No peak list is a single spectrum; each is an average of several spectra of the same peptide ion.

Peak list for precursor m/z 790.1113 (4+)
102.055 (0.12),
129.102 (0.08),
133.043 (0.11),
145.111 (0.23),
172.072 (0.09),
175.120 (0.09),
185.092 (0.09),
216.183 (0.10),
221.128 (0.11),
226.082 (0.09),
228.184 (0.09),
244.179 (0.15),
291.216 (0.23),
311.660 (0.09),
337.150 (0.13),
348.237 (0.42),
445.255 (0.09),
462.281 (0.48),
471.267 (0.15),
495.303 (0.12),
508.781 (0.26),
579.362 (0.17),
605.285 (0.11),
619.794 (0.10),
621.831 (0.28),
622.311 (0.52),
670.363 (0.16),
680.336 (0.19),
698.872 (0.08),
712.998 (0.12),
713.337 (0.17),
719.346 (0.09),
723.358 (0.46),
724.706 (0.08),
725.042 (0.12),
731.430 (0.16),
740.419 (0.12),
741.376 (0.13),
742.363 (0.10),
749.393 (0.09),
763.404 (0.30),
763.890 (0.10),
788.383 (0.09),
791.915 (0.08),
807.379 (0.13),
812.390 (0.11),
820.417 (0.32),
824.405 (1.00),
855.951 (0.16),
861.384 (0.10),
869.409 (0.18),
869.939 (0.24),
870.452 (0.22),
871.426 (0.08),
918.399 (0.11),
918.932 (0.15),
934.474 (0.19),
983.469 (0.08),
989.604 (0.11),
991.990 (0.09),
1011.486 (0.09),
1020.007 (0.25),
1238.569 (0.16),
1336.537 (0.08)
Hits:
1. (itraq4)-K(itraq4)LSSERPS(ph)S(ph)DGEGGVENGVTTC(cam)NGK(itraq4) (good)
PTMs: an iTRAQ 4-plex tag on the N-terminus, an iTRAQ 4-plex tag on K1, phosphorylation on S8, phosphorylation on S9, carbamidomethylation on C22 and an iTRAQ 4-plex tag on K25
Calculated monoisotopic mass: 3156.4161 Da
Backbone bonds with an ion: 10 of 24
Peak labels: y_1 at 291.22, y_2 at 348.24, y_3 at 462.28, y_4 at 622.31, y_4++ at 311.66, y_5 at 723.36, y_6 at 824.41, y_16++ at 869.41, b_6 at 989.60, b_6++ at 495.30, b_12++ at 861.38, b_14++ at 918.40, y_3-NH3 at 445.26, y_4-NH3 at 605.29, y_6-NH3 at 807.38, b_10-H3PO4++ at 719.35, b_15-H3PO4++ at 918.93, b_16-H3PO4++ at 983.47, int. NG at 172.07, immonium E at 102.06, immonium C(cam) at 133.04, tag ion at 145.11

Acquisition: Sample organism: Mus musculus. MS2 fragmentation method: HCD.